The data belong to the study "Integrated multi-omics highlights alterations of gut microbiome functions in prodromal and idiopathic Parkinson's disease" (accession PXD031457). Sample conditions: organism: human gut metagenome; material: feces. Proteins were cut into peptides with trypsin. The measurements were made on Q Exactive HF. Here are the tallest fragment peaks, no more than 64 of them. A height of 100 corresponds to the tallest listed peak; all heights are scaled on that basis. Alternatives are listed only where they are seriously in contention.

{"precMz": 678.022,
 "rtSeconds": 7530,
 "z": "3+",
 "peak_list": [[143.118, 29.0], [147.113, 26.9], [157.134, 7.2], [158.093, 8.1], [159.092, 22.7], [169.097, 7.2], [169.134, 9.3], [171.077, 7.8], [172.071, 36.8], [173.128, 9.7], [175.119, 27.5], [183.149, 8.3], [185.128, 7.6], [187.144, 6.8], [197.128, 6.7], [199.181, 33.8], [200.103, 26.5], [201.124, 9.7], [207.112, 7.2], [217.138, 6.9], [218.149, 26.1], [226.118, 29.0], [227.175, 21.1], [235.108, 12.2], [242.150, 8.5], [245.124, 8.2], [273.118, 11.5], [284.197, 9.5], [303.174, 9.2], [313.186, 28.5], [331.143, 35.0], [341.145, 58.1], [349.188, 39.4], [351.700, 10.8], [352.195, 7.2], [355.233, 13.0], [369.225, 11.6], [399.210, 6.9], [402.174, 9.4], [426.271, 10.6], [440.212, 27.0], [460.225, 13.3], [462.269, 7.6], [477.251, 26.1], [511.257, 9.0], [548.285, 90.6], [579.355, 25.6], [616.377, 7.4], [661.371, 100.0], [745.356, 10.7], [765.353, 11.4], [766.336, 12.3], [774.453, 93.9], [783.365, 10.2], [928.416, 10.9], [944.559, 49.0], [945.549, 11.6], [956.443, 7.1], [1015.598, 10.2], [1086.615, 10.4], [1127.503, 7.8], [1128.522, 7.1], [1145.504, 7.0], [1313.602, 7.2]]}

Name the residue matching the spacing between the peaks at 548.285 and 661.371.
The difference is 113.086, which corresponds to leucine or isoleucine (L/I), residue mass 113.084.

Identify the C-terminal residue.
Residue: lysine (K).

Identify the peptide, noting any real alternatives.
GNTPQDVAYAAGILIAQMAK
Confidence in the match: 99%

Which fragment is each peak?
661.371  y6
774.453  y7
548.285  y5
341.145  int(PQD)
944.559  y9
349.188  y3
172.071  b2
331.143  int(AQM)
199.181  int(IL-CO)
226.118  int(PQ)
313.186  int(IAQ)
440.212  int(PQDV)
147.113  y1
200.103  int(AQ)
477.251  y4
218.149  y2
227.175  int(IL)
460.225  y4-NH3
355.233  int(AGIL)
766.336  b8-NH3
235.108  int(AY)
273.118  b3
765.353  b8-H2O
928.416  b9-H2O
426.271  int(LIAQ)
1015.598  y10
783.365  b8
201.124  y2-NH3
284.197  int(GIL)
242.150  int(AGI)
245.124  a3
1127.503  b12-H2O
185.128  int(IA)
157.134  int(IA-CO)
207.112  int(AY-CO)
1145.504  b12

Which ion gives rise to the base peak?
For m/z 661.371, the assignment is y6: the last 6 residues (IAQMAK), charge 1+.

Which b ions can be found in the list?
b2, b3, b8 and b12.